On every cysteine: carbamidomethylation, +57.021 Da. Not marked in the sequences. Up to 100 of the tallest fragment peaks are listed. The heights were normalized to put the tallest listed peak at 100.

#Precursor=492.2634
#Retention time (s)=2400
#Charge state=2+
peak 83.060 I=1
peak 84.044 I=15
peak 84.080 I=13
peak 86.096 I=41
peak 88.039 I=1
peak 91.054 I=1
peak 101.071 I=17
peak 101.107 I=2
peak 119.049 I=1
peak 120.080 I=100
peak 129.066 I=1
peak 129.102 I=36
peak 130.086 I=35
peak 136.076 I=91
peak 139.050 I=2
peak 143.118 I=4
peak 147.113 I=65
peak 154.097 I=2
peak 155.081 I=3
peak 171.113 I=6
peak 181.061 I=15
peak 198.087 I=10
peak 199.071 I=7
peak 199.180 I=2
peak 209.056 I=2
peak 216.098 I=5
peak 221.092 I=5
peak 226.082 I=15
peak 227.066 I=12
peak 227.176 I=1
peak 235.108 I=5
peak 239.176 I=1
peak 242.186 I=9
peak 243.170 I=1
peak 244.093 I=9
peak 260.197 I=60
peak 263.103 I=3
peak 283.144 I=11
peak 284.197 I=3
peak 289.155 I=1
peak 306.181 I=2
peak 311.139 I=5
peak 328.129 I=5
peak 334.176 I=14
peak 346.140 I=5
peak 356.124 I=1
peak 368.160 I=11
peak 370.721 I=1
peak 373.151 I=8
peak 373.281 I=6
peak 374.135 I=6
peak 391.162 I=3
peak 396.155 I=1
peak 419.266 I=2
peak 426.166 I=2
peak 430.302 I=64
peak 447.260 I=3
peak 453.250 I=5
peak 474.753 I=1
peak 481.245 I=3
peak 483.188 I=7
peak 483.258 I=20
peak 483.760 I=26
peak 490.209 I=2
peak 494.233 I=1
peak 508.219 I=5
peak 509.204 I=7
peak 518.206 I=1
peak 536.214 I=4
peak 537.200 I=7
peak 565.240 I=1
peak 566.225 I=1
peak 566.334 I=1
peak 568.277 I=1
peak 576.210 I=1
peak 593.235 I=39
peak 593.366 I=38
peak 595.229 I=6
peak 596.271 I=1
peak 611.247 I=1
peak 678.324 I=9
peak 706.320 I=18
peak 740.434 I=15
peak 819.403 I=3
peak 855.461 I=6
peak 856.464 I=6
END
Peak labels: {"y1 +K": 147.113, "y2 +L": 260.197, "y3 +I": 373.281, "y4 +G": 430.302, "y5 +Y": 593.366, "y6 +F": 740.434, "y6(2+)": 370.721, "y7 +D": 855.461, "b2 +QD": 244.093, "b3 +F": 391.162, "b5 +YG": 611.247, "y1-H2O": 129.102, "y1-NH3": 130.086, "y2-H2O": 242.186, "y2-NH3": 243.170, "b2-H2O": 226.082, "b2-NH3": 227.066, "b3-H2O": 373.151, "b3-NH3": 374.135, "b4-H2O": 536.214, "b4-NH3": 537.200, "b5-H2O": 593.235, "b6-H2O": 706.320, "b7-H2O": 819.403, "a1": 101.071, "a2": 216.098, "precursor-H2O(2+)": 483.258, "internal-GI-CO": 143.118, "internal-GI": 171.113, "internal-IL-CO": 199.180, "internal-YG": 221.092, "internal-IL": 227.176, "internal-DF-CO": 235.108, "internal-DF": 263.103, "internal-FY-CO": 283.144, "internal-GIL": 284.197, "internal-FY": 311.139, "internal-YGI": 334.176, "internal-FYG": 368.160, "internal-DFY": 426.166, "internal-YGIL": 447.260, "internal-FYGI": 481.245, "internal-DFYG": 483.188, "imm(Q-NH3)": 84.044, "imm(K-NH3)": 84.080, "imm(L/I)": 86.096, "imm(D)": 88.039, "imm(K)": 101.107, "imm(F)": 120.080, "imm(Y)": 136.076, "y7 13C": 856.464}
Suggested sequence: QDFYGILK
Posterior probability: 99%
Formula: C47H70N10O13; Calculated mass: 982.5124 Da; Error: -0.1 ppm; Precursor neutral mass: 982.512 Da; Order taken from the database: none

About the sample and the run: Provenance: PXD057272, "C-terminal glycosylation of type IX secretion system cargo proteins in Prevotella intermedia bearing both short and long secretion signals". The sample was taken from Prevotella intermedia ATCC 25611 = DSM 20706. The protease used was trypsin. These spectra were measured on Orbitrap Fusion Lumos.